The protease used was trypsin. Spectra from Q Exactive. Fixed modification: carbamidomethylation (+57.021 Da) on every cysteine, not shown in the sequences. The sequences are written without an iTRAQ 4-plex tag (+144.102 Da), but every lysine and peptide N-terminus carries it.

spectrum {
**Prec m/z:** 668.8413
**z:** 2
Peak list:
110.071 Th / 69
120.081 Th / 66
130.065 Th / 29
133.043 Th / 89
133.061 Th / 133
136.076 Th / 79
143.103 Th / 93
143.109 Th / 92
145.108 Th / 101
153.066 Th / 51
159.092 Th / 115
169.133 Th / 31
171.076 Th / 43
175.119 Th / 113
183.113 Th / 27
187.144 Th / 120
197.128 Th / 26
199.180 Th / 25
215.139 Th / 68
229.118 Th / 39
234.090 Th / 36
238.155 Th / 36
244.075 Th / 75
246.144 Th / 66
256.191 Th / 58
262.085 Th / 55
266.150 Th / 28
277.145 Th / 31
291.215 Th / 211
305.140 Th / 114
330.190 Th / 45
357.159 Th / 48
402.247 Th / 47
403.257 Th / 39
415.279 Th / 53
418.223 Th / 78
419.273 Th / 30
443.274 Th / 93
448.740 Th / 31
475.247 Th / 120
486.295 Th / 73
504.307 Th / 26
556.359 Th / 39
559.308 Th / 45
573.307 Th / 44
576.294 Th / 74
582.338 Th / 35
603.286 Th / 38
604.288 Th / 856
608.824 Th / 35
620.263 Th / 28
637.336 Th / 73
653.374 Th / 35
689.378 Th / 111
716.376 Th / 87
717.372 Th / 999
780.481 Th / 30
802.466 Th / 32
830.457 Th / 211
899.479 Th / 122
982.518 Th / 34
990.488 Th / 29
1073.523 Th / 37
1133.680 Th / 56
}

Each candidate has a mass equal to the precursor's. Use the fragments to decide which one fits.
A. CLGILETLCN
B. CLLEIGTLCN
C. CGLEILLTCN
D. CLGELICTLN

Best fit: D

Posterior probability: 0.99
Assignments: b5 (717.372), b4 (604.288), b6 (830.457), y1 (133.061), b3 (475.247), internal TL-CO (187.144), b1 (305.140), a5 (689.378), tag ion (145.108), imm. C(cam) (133.043), b2 (418.223), internal CT-H2O (244.075), a4 (576.294), internal TL (215.139), y2 (246.144), internal CT (262.085), y2-NH3 (229.118), y5-NH3 (603.286), b8-H2O (1073.523), internal CT-CO (234.090), a6 (802.466), a1 (277.145), b7 (990.488), internal TL-H2O (197.128)